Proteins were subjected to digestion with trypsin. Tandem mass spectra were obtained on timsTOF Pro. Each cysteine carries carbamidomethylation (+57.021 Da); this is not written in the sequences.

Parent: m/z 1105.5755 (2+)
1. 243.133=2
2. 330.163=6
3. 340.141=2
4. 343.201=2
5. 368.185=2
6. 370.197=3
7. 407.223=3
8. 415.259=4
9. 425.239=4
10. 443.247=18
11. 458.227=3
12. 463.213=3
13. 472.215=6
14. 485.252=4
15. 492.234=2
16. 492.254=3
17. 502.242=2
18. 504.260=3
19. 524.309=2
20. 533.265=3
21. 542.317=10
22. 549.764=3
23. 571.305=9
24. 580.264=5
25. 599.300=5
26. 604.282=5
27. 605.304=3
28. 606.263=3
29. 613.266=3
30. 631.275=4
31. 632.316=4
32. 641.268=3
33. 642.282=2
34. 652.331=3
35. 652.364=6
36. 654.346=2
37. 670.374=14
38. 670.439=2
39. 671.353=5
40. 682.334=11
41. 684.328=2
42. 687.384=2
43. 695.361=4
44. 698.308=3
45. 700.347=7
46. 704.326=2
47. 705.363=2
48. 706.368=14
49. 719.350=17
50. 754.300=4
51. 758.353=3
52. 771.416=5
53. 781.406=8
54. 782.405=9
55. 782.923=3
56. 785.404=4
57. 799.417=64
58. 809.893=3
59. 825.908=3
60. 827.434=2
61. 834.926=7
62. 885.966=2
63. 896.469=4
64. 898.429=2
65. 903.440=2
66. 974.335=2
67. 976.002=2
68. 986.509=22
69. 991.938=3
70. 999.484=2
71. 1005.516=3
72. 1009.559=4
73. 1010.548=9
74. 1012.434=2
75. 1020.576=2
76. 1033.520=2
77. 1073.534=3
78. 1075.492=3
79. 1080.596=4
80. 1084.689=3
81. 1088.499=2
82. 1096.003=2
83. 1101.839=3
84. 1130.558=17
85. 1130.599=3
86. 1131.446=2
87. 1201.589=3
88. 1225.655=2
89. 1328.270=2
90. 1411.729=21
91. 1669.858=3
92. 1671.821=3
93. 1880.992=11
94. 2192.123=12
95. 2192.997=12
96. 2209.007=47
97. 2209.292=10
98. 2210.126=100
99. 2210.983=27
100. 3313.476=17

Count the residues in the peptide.
The peptide has 20 residues.

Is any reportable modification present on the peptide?
No modifications to list.

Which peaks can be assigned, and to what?
485.25 → y3
632.32 → y4
719.35 → y5
986.51 → y8
1073.53 → y9
1130.56 → y10
1201.59 → y11
1411.73 → y13
706.37 → y13^2
834.93 → y15^2
1880.99 → y17
1005.52 → y18^2
330.16 → b3
443.25 → b4
542.32 → b5
670.37 → b6
799.42 → b7
896.47 → b8
1009.56 → b9
1080.60 → b10
825.91 → y15-H2O^2
425.24 → b4-H2O
524.31 → b5-H2O
652.36 → b6-H2O
781.41 → b7-H2O
771.42 → a7
2210.13 → prec

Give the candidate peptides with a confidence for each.
1. TVELVQEPIAGSPGLSFYFR - near certain

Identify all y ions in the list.
y3, y4, y5, y8, y9, y10, y11, y13, y15, y17 and y18.

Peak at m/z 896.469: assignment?
The m/z 896.469 peak is b8, meaning the first 8 residues (TVELVQEP), charge 1+.

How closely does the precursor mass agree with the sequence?
Computed m/z 1105.5782, giving -2.5 ppm error.